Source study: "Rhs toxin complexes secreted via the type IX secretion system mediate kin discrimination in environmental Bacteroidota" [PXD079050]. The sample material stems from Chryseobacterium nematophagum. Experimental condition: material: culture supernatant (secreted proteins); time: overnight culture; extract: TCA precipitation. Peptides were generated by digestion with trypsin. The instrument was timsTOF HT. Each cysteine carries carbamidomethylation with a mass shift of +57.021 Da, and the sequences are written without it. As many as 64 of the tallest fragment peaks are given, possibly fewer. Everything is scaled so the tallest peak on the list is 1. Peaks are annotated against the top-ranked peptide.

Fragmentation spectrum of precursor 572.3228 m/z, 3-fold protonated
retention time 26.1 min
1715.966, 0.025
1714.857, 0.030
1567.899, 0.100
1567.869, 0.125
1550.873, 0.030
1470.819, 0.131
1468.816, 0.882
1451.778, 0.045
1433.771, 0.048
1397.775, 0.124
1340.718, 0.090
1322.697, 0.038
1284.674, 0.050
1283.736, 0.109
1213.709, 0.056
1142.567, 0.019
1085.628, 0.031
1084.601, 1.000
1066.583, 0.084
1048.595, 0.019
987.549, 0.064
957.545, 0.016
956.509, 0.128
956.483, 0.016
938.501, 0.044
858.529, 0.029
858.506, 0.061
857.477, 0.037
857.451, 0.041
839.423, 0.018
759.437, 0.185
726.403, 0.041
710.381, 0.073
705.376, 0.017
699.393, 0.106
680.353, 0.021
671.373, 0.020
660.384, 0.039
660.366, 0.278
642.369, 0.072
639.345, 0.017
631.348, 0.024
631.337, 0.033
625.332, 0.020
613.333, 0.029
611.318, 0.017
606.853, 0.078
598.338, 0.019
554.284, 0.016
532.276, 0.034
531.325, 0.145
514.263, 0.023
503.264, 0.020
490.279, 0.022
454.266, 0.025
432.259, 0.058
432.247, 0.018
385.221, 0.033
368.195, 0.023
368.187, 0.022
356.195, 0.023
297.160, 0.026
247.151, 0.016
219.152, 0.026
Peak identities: 432.259 = y3; 531.325 = y4; 660.366 = y5; 759.437 = y6; 858.506 = y7; 987.549 = y8; 1084.601 = y9; 606.853 = y10(2+); 1283.736 = y11; 642.369 = y11(2+); 1397.775 = y12; 699.393 = y12(2+); 1468.816 = y13; 490.279 = y13(3+); 1567.869 = y14; 503.264 = b5; 857.451 = b8; 1066.583 = y9-H2O; 598.338 = y10-NH3(2+); 1451.778 = y13-NH3; 726.403 = y13-NH3(2+); 1550.873 = y14-NH3; 356.195 = b7-NH3(2+); 938.501 = b9-H2O; 219.152 = a2; 385.221 = int. VER; 454.266 = int. KPEV; 514.263 = int. EVER; 554.284 = int. PEVVE
Rank 1: FVANAKPEVVEVERK [firm, 99%]
Mass error: +3.0 ppm | From protein: Valine--tRNA ligase (valS, A0A3M7L923) | Position in protein: 838-852 | Organism: Chryseobacterium nematophagum | Order not fixed by the main ion series: E13-K15